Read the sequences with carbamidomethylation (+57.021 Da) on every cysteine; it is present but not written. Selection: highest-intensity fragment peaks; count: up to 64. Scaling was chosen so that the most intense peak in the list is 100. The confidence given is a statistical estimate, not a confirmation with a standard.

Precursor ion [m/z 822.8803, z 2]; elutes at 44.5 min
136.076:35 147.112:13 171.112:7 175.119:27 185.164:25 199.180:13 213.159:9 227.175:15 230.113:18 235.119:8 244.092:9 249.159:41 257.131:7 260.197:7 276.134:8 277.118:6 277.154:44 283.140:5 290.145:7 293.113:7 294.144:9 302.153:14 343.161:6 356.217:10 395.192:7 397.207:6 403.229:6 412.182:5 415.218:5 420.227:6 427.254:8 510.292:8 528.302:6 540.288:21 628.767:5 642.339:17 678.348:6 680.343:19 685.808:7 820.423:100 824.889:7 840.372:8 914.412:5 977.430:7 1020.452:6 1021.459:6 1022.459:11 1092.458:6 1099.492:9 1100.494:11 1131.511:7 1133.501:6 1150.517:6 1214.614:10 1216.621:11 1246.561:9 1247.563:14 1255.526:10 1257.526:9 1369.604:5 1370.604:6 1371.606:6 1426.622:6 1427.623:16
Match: LYIYDHCPYCLK
Probability: 0.99
Modifications: only the fixed ones
Elemental formula: C76H109N17O20S2
Calculated mass: 1643.7476 Da
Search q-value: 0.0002
From protein: Glutaredoxin 2 (grxB, P0AC61)
Taxon: Escherichia coli
Neutral mass: 1643.746 Da
Peak assignments:
136.076 35 immonium Y
147.112 13 y1
171.112 7 ?
175.119 27 ?
185.164 25 ?
199.180 13 ?
213.159 9 ?
227.175 15 ?
230.113 18 ?
235.119 8 ?
244.092 9 ?
249.159 41 a2
257.131 7 ?
260.197 7 y2
276.134 8 ?
277.118 6 ?
277.154 44 b2
283.140 5 ?
290.145 7 ?
293.113 7 ?
294.144 9 ?
302.153 14 ?
343.161 6 ?
356.217 10 ?
395.192 7 ?
397.207 6 ?
403.229 6 ?
412.182 5 ?
415.218 5 ?
420.227 6 y3
427.254 8 ?
510.292 8 ?
528.302 6 ?
540.288 21 ?
628.767 5 ?
642.339 17 ?
678.348 6 ?
680.343 19 y5
685.808 7 ?
820.423 100 ?
824.889 7 ?
840.372 8 y6
914.412 5 ?
977.430 7 y7
1020.452 6 ?
1021.459 6 ?
1022.459 11 ?
1092.458 6 y8
1099.492 9 ?
1100.494 11 ?
1131.511 7 ?
1133.501 6 ?
1150.517 6 ?
1214.614 10 ?
1216.621 11 ?
1246.561 9 ?
1247.563 14 ?
1255.526 10 y9
1257.526 9 ?
1369.604 5 ?
1370.604 6 ?
1371.606 6 ?
1426.622 6 ?
1427.623 16 ?

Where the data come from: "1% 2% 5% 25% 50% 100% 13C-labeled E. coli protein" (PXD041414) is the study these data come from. The sample was sourced from Escherichia coli. Experimental condition: material: cells; medium: M9 minimal medium with glucose; extract: TCA-acetone protein extract, FASP tryptic digest; treatment: 13C-glucose labelling; dose: 5% 13C atom abundance. The peptides result from digestion with trypsin. Instrument: Orbitrap Fusion; fragmentation: HCD.